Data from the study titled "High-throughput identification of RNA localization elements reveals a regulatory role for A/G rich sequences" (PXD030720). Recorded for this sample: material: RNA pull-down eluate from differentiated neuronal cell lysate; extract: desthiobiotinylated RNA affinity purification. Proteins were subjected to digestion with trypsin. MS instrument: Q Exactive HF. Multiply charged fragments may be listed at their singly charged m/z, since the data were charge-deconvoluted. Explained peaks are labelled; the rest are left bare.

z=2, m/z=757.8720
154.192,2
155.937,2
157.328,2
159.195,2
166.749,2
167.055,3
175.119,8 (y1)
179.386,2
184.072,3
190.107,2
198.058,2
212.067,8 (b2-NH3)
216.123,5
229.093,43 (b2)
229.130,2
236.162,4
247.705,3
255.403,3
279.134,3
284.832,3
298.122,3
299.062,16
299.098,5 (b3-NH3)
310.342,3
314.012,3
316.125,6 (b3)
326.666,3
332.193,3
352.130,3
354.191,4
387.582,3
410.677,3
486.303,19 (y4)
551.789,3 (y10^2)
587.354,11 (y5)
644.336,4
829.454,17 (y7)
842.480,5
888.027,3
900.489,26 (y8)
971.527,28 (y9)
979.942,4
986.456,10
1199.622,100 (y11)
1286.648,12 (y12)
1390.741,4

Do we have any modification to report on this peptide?
None.

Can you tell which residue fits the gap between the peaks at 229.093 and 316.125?
The peaks are 87.032 apart, matching serine (S) with residue mass 87.032.

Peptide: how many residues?
A total of 14 residues.

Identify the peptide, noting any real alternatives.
{"NNSPMAANQTPTLR": 0.99}

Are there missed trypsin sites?
There are none.

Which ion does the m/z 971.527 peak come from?
The peak at m/z 971.527 is y9: the last 9 residues (AANQTPTLR), charge 1+.

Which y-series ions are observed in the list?
y1, y4, y5, y7, y8, y9, y10, y11 and y12.

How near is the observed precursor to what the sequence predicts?
Referenced to the computed m/z of 757.8726, the error is -0.8 ppm.